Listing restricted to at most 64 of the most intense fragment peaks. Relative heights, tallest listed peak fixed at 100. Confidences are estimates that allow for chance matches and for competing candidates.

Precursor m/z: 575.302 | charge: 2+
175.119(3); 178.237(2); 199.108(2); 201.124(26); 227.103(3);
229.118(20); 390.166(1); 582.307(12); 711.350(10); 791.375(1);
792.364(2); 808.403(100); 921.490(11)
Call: DILPEYMIR [possible]; or DILPEYMLR [possible]
Precursor neutral mass: 1148.589 Da
Peak assignments, assuming the first:
- y1, 175.119
- int PE-CO, 199.108
- a2, 201.124
- int PE, 227.103
- b2, 229.118
- int PEY, 390.166
- y4, 582.307
- y5, 711.350
- y6-NH3, 791.375
- y6, 808.403
- y7, 921.490

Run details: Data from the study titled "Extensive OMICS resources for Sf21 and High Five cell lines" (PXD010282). Species listed for the study: Spodoptera frugiperda and Trichoplusia ni. Experimental condition: strain: High Five; material: cells; extract: tryptic peptides, high pH reversed-phase prefractionated; method: MaxQuant Andromeda peak list, HCD FTMS. The digest was prepared with trypsin. Multiply charged fragments may be listed at their singly charged m/z, since the data were charge-deconvoluted.